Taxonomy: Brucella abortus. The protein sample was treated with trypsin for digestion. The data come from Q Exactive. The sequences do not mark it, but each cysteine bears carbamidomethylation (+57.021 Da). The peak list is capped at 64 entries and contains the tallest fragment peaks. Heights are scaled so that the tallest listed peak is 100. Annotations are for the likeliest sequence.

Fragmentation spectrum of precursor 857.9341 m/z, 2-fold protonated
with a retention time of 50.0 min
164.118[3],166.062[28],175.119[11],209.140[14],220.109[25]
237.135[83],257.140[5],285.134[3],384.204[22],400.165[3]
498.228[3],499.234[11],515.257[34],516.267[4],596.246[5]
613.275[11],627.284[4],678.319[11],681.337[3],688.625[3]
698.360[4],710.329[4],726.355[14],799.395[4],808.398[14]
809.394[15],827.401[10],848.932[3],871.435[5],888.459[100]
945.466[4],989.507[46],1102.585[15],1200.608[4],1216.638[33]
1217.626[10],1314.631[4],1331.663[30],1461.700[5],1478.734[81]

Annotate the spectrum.
175.119 y1 +R; 515.257 y4 +PNE; 678.319 y5 +Y; 888.459 y7 +PL; 989.507 y8 +T; 1102.585 y9 +L; 1216.638 y10 +N; 1331.663 y11 +D; 1478.734 y12 +F; 808.398 y13 2+ +H; 237.135 b2 +VH; 384.204 b3 +F; 499.234 b4 +D; 613.275 b5 +N; 726.355 b6 +L; 827.401 b7 +T; 1200.608 b10 +PLY; 498.228 y4-NH3; 871.435 y7-NH3; 1314.631 y11-NH3; 1461.700 y12-NH3; 799.395 y13-H2O 2+; 596.246 b5-NH3; 809.394 b7-H2O; 209.140 a2; 698.360 a6; 848.932 precursor-H2O 2+; 257.140 int. HF-CO; 285.134 int. HF; 400.165 int. HFD

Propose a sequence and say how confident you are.
VHFDNLTPLYPNER, 0.99

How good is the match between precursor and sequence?
theoretical_mz=857.9310; error=+3.6 ppm.

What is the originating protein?
Transcription termination factor Rho (rho, Q57AJ4), residues 134 to 147.

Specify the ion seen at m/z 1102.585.
m/z 1102.585 is labelled y9, which refers to the last 9 residues (LTPLYPNER), charge 1+.

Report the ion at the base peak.
m/z 888.459 is identified as y7, representing the last 7 residues (PLYPNER), charge 1+.